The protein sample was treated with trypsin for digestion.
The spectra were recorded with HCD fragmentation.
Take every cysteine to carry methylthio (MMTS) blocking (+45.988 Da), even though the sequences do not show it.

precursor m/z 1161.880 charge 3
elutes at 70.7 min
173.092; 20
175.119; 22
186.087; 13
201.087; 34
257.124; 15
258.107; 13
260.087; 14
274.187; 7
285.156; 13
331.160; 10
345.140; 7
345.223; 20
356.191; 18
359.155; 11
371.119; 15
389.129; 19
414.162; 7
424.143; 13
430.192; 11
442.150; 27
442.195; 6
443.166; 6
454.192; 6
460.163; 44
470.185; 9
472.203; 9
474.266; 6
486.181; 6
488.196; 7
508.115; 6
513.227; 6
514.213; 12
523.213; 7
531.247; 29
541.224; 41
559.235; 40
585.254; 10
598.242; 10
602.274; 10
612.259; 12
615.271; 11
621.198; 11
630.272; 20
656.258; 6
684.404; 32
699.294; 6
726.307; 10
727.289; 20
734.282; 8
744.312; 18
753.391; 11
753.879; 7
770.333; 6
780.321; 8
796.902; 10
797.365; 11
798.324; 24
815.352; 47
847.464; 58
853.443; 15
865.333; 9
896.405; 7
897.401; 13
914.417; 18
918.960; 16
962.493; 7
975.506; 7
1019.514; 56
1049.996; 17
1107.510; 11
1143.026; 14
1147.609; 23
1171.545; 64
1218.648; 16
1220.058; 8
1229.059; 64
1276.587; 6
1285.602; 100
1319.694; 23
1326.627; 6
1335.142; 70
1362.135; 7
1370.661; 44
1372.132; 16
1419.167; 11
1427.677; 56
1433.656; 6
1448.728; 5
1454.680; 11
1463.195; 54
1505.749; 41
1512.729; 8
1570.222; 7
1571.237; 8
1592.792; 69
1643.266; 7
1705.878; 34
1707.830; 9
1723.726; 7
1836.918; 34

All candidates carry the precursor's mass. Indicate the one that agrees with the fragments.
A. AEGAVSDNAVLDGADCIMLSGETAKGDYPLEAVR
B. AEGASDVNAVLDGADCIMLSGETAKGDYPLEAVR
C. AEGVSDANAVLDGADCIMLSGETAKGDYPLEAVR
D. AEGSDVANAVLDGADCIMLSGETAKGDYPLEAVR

Answer: D
Series b and y, matched ions: 37 for A, 37 for B, 39 for C and 41 for D.

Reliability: near certain, 99%
Labelled peaks: 173.092 [a2+], 175.119 [y1+], 186.087 [int AN], 201.087 [b2+], 257.124 [int ANA], 258.107 [b3+], 260.087 [int GSD], 274.187 [y2+], 285.156 [int VAN], 345.140 [b4+], 345.223 [y3+], 356.191 [int VANA], 359.155 [int GSDV], 389.129 [int EGSD], 442.150 [b5-H2O+], 460.163 [b5+], 474.266 [y4+], 541.224 [b6-H2O+], 559.235 [b6+], 602.274 [a7+], 612.259 [b7-H2O+], 630.272 [b7+], 684.404 [y6+], 726.307 [b8-H2O+], 727.289 [b8-NH3+], 744.312 [b8+], 753.391 [y14++], 796.902 [y15++], 798.324 [b9-NH3+], 815.352 [b9+], 847.464 [y7+], 853.443 [y16++], 896.405 [b10-H2O+], 897.401 [b10-NH3+], 914.417 [b10+], 918.960 [y17++], 962.493 [y8+], 975.506 [y18++], 1019.514 [y9+], 1049.996 [y19++], 1107.510 [y20++], 1143.026 [y21++], 1147.609 [y10+], 1171.545 [y22++], 1218.648 [y11+], 1220.058 [y23-H2O++], 1229.059 [y23++], 1276.587 [y24-H2O++], 1285.602 [y24++], 1319.694 [y12+], 1326.627 [y25-NH3++], 1335.142 [y25++], 1362.135 [y26-NH3++], 1370.661 [y26++], 1419.167 [y27-NH3++], 1427.677 [y27++], 1448.728 [y13+], 1454.680 [y28-NH3++], 1463.195 [y28++], 1505.749 [y14+], 1512.729 [y29++], 1592.792 [y15+], 1705.878 [y16+], 1836.918 [y17+]